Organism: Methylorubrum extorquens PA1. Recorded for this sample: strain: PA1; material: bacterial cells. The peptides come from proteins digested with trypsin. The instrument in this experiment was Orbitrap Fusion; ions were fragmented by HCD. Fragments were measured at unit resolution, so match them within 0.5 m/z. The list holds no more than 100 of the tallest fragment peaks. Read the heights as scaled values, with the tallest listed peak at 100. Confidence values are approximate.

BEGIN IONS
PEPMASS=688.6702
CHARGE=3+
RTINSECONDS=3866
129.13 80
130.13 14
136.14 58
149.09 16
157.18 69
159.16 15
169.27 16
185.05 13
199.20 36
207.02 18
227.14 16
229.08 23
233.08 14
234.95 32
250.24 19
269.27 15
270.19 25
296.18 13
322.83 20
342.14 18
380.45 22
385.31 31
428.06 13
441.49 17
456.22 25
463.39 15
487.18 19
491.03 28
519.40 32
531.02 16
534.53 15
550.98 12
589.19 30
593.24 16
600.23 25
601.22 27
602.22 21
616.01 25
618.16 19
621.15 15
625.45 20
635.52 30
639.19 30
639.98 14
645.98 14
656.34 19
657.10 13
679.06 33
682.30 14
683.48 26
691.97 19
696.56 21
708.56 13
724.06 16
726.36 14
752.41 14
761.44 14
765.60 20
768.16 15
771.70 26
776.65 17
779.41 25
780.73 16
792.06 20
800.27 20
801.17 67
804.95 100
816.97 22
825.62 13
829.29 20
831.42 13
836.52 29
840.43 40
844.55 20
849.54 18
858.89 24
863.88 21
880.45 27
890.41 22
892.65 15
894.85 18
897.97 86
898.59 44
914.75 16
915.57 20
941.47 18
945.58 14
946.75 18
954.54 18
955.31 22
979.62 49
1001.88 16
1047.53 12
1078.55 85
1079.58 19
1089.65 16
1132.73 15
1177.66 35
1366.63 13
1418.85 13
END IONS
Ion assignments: y8 (880.45), y9 (979.62), y10 (1078.55), y11 (1177.66), y12^2 (639.19), y13^2 (696.56), y14^2 (776.65), y16^2 (840.43), y17^2 (897.97), y18^2 (954.54), b1 (157.18), b2 (270.19), b3 (385.31), a1 (129.13), y4 or b4 (456.22), y15^2 or b15^2 (804.95), b18^2 or y18-H2O^2 (945.58), y10+i (1079.58)
Assignment: (+43.01)-LIDAGC(+57.02)DVVVVDTAHGHSR 85%; something unlisted 15%
Calculated mass: 2062.9854 Da | Bonds covered: 10 of 18 | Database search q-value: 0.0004 | Protein's organism: Methylorubrum extorquens